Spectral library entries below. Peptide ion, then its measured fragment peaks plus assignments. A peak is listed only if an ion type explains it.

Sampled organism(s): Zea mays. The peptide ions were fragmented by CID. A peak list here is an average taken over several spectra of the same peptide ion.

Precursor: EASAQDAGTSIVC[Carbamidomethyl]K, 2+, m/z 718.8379
270.102 14 b3-H2O+
307.136 25 y2+
341.139 25 b4-H2O+
402.155 14 internal SAQD
406.205 29 y3+
469.197 16 b5-H2O+
487.205 21 b5+
519.284 11 y4+
539.754 19 y10++
584.221 28 b6-H2O+
602.231 22 b6+
606.318 26 y5+
618.790 20 y12++
655.261 17 b7-H2O+
673.264 18 b7+
707.368 25 y6+
709.820 23 precursor-H2O++
710.328 32 precursor-H2O++ iso1
764.384 100 y7+
813.327 13 b9-H2O+
835.422 65 y8+
950.448 100 y9+
1061.478 20 y10-NH3+
1078.507 47 y10+
1149.542 19 y11+
1236.574 16 y12+
ID confidence: 99%

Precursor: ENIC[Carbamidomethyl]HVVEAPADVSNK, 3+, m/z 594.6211
348.181 7 y3+
365.684 24 y7++
401.201 7 y8++
447.248 8 y4+
491.218 8 b8++
562.273 18 y5+
633.311 35 y6+
636.246 11 b5-H2O+
654.255 9 b5+
713.333 13 y13++
730.362 100 y7+
735.314 26 b6-H2O+
753.324 13 b6+
769.873 10 y14++
801.398 22 y8+
834.381 20 b7-H2O+
852.391 12 b7+
930.439 19 y9+
963.424 24 b8-H2O+
981.432 14 b8+
1034.458 14 b9-H2O+
1052.468 15 b9+
ID confidence: 99%

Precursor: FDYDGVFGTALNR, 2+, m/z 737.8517
263.098 9 b2+
336.112 5 internal YDG
402.239 5 y3+
426.159 6 b3+
435.180 5 internal YDGV
473.275 9 y4+
541.184 13 b4+
574.321 10 y5+
598.205 12 b5+
606.793 5 y11++
631.342 53 y6+
669.278 18 a6+
679.262 5 b6-H2O+
697.272 19 b6+
728.835 5 precursor-H2O++
778.409 100 y7+
877.478 13 y8+
934.497 29 y9+
1049.523 22 y10+
1212.585 7 y11+
ID confidence: 99%

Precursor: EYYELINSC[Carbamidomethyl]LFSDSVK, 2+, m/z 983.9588
265.106 18 a2+
293.116 21 b2+
438.155 19 b3-H2O+
448.229 26 y4+
456.166 26 b3+
535.268 50 y5+
567.197 45 b4-H2O+
569.254 15 internal YYEL
585.213 76 b4+
670.297 33 a5+
680.289 36 b5-H2O+
682.328 52 y6+
698.291 100 b5+
783.384 21 a6+
793.364 14 b6-H2O+
795.411 23 y7+
811.377 84 b6+
955.445 20 y8+
1042.474 50 y9+
1139.485 16 y10-NH3+
1156.510 72 y10+
1269.604 38 y11+
1382.687 17 y12+
ID confidence: 99%